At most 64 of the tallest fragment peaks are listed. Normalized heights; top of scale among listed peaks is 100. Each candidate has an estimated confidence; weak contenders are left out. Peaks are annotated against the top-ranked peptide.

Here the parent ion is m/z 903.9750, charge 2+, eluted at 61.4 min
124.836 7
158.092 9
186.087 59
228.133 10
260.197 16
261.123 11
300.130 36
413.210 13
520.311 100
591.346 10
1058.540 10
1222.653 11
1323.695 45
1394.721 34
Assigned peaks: a2 158.092, b2 186.087, internal NL 228.133, y2 260.197, internal PY 261.123, b3 300.130, b4 413.210, y4 520.311, y5 591.346, y9-17 1058.540, y10 1222.653, y11 1323.695, y12 1394.721
Putative IDs:
  NANLATFQNELAPYIK: 99%
Modified residues: none | Elemental formula: C82H127N21O25 | Precursor mass error: +2.3 ppm | Intensity explained: 98% | Bond coverage: 8 of 15 | Species: Saccharomyces cerevisiae | Neutral mass: 1805.935 Da | Order not fixed by the main ion series: N1-A2, F7-L11, P13-Y14, I15-K16

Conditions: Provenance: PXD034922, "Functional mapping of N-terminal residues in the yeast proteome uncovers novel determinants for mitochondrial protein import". The sample is from Saccharomyces cerevisiae. The sample: strain: BY4741; material: cells; genotype: ARD1-protein A tagged; treatment: bait Ard1p (NatA); extract: IgG affinity purification of translating ribosomes (sel-TRAP). Digestion enzyme: trypsin. The peptide ions were fragmented by HCD; the mass spectrometer was Q Exactive.